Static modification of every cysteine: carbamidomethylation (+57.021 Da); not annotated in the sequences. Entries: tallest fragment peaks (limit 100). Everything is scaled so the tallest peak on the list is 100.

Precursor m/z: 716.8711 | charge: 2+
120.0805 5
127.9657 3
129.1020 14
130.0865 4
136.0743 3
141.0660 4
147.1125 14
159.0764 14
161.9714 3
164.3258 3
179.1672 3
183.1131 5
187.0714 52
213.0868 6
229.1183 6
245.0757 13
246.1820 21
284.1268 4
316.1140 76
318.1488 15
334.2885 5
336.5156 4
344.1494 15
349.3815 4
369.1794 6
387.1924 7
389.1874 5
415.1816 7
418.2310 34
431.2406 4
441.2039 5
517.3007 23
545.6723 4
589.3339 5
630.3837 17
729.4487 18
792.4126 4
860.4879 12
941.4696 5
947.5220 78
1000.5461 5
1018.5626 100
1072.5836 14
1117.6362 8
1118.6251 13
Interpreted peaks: 147.1125 y1, 246.1820 y2, 418.2310 y4, 517.3007 y5, 630.3837 y6, 729.4487 y7, 860.4879 y8, 947.5220 y9, 1018.5626 y10, 1117.6362 y11, 187.0714 b2, 316.1140 b3, 415.1816 b4, 129.1020 y1-H2O, 130.0865 y1-NH3, 1000.5461 y10-H2O, 159.0764 a2, 229.1183 int. EV, 245.0757 int. N[+0.9840]E, 318.1488 int. SMV, 389.1874 int. VASM
Peptide matches:
* AN[+0.9840]EVASMVLVGDVK 98%
Mods: deamidation on N2
Molecular formula: C61H105N15O22S
Calculated mass: 1431.7279 Da
Error: -0.2 ppm
Share of listed intensity explained: 80%
Neutral mass: 1431.728 Da
Stretches of unproven order: A1-N2, G11-D12

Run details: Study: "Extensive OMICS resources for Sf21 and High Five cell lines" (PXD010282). The study's record names Spodoptera frugiperda and Trichoplusia ni. Sample conditions: strain: High Five; material: cells; extract: tryptic peptides, high pH reversed-phase prefractionated; method: MaxQuant Andromeda peak list, HCD FTMS. The protease here was trypsin. These are deconvoluted peaks, so an ion of higher charge, the precursor included, can appear at its 1+ m/z.